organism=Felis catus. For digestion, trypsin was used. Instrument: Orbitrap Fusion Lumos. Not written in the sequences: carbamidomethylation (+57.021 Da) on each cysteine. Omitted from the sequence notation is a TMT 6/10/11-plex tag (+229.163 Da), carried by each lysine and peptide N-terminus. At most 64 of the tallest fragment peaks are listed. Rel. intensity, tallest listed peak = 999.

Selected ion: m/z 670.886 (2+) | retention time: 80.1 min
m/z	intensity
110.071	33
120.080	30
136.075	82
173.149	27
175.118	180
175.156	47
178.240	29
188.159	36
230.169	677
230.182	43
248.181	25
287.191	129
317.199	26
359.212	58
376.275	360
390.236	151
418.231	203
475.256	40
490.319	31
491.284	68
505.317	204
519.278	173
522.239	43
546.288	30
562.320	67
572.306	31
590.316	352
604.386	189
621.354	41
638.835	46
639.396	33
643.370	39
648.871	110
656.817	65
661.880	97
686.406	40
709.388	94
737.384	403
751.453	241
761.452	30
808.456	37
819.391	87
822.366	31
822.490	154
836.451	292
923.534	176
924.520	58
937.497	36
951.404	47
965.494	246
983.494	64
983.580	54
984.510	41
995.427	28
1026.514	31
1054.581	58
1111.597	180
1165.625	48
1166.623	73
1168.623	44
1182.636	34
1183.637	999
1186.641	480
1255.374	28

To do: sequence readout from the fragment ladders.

Precursor m/z 670.886, charge 2+, neutral mass 1339.757 Da.

The y ions, taken from the C-terminus, build up from water plus a proton (19.018):
y1 376.275: +357.257 = K(+229.16)
y2 505.317: +129.042 = E
y3 604.386: +99.069 = V
y4 751.453: +147.067 = F
y5 822.490: +71.037 = A
y6 923.534: +101.044 = T
y7 1054.581: +131.047 = M
Taking the last y ion from MH+ leaves 286.18 = G with the terminal +229.16

b ions: N-terminus first, starting mass one proton (1.007):
b1 287.191: +286.184 = G with the terminal +229.16
b2 418.231: +131.040 = M
b3 519.278: +101.047 = T
b4 590.316: +71.038 = A
b5 737.384: +147.068 = F
b6 836.451: +99.067 = V
b7 965.494: +129.043 = E
From the final b ion to the full peptide (MH+, water subtracted): 357.26 = K(+229.16)

GMTAFVEK is the matched peptide, and its calculated mass is 1339.758 Da.

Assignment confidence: 99%
Ions assigned: whole tag (230.169); b5 (737.384); y1 (376.275); b4 (590.316); b6 (836.451); b7 (965.494); y4 (751.453); y2 (505.317); b2 (418.231); y3 (604.386); y6 (923.534); b3 (519.278); y5 (822.490); a2 (390.236); b1 (287.191); precursor-H2O++ (661.880); a5 (709.388); a3 (491.284); a4 (562.320); y7 (1054.581); a6 (808.456); a7 (937.497); b4-H2O (572.306); immonium F (120.080)